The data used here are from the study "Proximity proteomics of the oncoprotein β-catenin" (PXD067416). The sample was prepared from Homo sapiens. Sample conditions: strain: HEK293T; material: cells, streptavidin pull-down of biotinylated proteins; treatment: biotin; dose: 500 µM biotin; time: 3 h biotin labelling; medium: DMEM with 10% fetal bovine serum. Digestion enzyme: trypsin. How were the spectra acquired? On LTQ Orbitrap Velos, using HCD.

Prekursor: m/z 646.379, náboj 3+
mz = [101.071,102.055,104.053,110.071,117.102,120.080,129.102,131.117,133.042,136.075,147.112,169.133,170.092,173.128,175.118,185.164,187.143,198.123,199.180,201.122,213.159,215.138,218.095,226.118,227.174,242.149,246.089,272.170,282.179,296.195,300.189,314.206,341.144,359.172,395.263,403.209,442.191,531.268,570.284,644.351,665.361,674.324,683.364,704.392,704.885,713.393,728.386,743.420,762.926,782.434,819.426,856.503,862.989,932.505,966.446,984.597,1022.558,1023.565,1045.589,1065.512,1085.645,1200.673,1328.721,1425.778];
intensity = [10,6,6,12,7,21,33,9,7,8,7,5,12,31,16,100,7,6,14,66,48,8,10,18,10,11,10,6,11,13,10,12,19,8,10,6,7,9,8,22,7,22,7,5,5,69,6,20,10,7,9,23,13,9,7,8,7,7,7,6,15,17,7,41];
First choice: IVTVVPQDTKLVLQMPR
Confidence: high, 99%
Elemental formula: C87H153N23O24S; Explained intensity: 71%; Bond coverage: 15 of 16; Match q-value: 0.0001; Neutral mass: 1936.115 Da; Stretches of unproven order: I1-V2
Annotated peaks: 101.07 is imm. Q, 104.05 is imm. M, 173.13 is internal VT-CO, 175.12 is y1, 185.16 is a2, 198.12 is internal PQ-CO, 201.12 is internal VT, 213.16 is b2, 226.12 is internal PQ, 242.15 is internal LQ, 272.17 is y2, 282.18 is internal VTV-H2O, 296.20 is b3-H2O, 300.19 is internal VTV, 314.21 is b3, 341.14 is internal PQD, 395.26 is b4-H2O, 403.21 is y3, 442.19 is internal PQDT, 531.27 is y4, 570.28 is internal PQDTK, 644.35 is y5, 683.36 is internal PQDTKL, 704.39 is y12-H2O++, 704.89 is y12-NH3++, 713.39 is y12++, 743.42 is y6, 762.93 is y13++, 856.50 is y7, 862.99 is y15++, 984.60 is y8, 1085.65 is y9, 1200.67 is y10, 1328.72 is y11, 1425.78 is y12